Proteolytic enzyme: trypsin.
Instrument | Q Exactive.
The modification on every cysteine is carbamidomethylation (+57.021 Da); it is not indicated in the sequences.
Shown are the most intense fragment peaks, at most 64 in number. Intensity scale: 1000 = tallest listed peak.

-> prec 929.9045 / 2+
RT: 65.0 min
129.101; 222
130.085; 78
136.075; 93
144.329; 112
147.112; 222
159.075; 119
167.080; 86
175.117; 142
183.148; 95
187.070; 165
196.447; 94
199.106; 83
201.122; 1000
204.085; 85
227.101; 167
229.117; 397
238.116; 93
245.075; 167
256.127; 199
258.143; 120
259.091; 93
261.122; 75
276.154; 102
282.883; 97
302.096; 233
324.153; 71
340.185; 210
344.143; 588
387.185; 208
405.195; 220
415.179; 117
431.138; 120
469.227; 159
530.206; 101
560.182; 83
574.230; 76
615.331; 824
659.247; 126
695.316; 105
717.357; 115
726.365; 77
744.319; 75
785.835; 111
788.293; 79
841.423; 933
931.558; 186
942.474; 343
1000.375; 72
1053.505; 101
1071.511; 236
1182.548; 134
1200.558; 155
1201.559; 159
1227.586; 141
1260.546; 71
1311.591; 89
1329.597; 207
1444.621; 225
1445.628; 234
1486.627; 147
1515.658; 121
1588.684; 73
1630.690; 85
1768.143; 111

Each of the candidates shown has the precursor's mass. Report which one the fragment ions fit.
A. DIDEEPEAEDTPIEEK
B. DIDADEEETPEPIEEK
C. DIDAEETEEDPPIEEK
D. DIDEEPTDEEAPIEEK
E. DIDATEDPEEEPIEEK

Answer: B

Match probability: 99%
Identified fragments:
- y1-H2O, 129.10
- y1-NH3, 130.09
- y1, 147.11
- internal DA-CO, 159.08
- internal DA, 187.07
- internal TP, 199.11
- a2, 201.12
- internal PE, 227.10
- b2, 229.12
- internal DE, 245.08
- y2-H2O, 258.14
- internal EE, 259.09
- y2, 276.15
- internal DAD, 302.10
- internal PEP, 324.15
- internal EPI, 340.19
- b3, 344.14
- y3-H2O, 387.19
- y3, 405.20
- b4, 415.18
- internal DADE, 431.14
- internal EPIE, 469.23
- b5, 530.21
- y5, 615.33
- b6, 659.25
- internal PEPIEE, 695.32
- y6-H2O, 726.37
- b7, 788.29
- y7, 841.42
- y8, 942.47
- b9-H2O, 1000.38
- y9-H2O, 1053.51
- y9, 1071.51
- y10-H2O, 1182.55
- y10, 1200.56
- y10 13C, 1201.56
- y11-H2O, 1311.59
- y11, 1329.60
- y12, 1444.62
- y12 13C, 1445.63
- y13, 1515.66
- y14, 1630.69